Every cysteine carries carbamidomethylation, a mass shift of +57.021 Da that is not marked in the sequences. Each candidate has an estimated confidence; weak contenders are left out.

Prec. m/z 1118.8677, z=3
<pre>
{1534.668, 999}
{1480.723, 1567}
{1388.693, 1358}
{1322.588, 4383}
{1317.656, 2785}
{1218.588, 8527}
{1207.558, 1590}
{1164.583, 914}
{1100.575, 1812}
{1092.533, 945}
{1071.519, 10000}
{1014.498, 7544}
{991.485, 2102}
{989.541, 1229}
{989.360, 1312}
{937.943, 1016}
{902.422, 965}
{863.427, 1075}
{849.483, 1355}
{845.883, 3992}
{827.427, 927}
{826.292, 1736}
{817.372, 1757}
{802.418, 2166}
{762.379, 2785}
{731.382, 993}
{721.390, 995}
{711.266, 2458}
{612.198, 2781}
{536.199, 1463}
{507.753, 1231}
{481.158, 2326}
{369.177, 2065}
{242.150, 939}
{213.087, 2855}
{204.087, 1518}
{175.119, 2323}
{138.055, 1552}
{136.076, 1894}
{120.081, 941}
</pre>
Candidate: DPPPQQVTQTDDPDVGLAYVFGPDANSGQVAR, probability 65%; alternatively PDPPQQVTQTDDPDVGLAYVFGPDANSGQVAR, probability 30%
The order of two neighbouring residues is in doubt.
Measured neutral mass: 3353.581 Da
Fragment ions for the leading candidate:
120.08	imm(F)
136.08	imm(Y)
175.12	y(1)+
213.09	b(2)+
242.15	internal GLA
369.18	internal PDVG
507.75	y(10)++
731.38	y(7)+
762.38	b(7)+
802.42	y(8)+
863.43	b(8)+
991.49	b(9)+
1014.50	y(10)+
1071.52	y(11)+
1092.53	b(10)+
1207.56	b(11)+
1218.59	y(12)+
1317.66	y(13)+
1322.59	b(12)+
1480.72	y(14)+
1534.67	b(14)+

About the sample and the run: The sample was prepared from Homo sapiens. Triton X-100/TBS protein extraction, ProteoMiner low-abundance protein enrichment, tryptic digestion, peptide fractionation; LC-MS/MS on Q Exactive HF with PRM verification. Sample conditions: material: kidney tissue; method: LC-MS/MS, Q Exactive HF. Note that fragmentation was by HCD.